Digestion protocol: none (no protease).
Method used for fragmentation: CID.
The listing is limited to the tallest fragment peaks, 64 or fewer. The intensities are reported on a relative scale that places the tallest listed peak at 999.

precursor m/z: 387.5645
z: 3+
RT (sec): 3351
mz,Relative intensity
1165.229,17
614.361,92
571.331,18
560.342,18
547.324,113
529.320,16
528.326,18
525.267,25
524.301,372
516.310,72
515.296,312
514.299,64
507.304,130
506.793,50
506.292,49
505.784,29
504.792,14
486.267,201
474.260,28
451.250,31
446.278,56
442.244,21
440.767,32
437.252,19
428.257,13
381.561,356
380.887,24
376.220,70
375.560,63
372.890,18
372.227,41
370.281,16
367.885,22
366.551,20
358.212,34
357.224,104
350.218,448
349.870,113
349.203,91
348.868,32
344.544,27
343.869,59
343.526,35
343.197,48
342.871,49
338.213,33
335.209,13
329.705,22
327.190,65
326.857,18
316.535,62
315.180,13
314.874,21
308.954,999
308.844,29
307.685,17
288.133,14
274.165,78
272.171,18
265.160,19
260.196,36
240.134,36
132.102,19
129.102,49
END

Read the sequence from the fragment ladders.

The precursor sits at m/z 387.5645 with charge 3+, so the neutral mass is 1159.672 Da.

We read the y series from the C-terminus, starting from water plus a proton (19.018):
y1 132.102: +113.084 = L/I
y2 260.196: +128.094 = K
y3 446.278: +186.082 = W
y4 547.324: +101.046 = T
Mass difference, last y ion to MH+: 613.35 = unidentified residues

b series, read from the N-terminus, starting from a proton (1.007):
b? 357.224: +356.217 = unidentified residues
b? 486.267: +129.043 = E
b? 614.361: +128.094 = K

These steps get as far as [356.217]EKTWKL, leaving the gaps open. Read L as L or I.

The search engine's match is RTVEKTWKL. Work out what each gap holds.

356.217: RTV, 356.217 by calculation
The peptide's calculated mass is 1159.671 Da.

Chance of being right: 0.99
Marked peaks:
132.102 y1
260.196 y2
446.278 y3
547.324 y4
274.165 y4++
338.213 y5++
357.224 b3
486.267 b4
614.361 b5
307.685 b5++
358.212 b6++
451.250 b7++
515.296 b8++
529.320 y4-H2O
265.160 y4-H2O++
329.705 y5-NH3++
349.203 b6-H2O++
442.244 b7-H2O++
506.292 b8-H2O++
381.561 p-H2O+++
506.793 b8-H2O++ 13C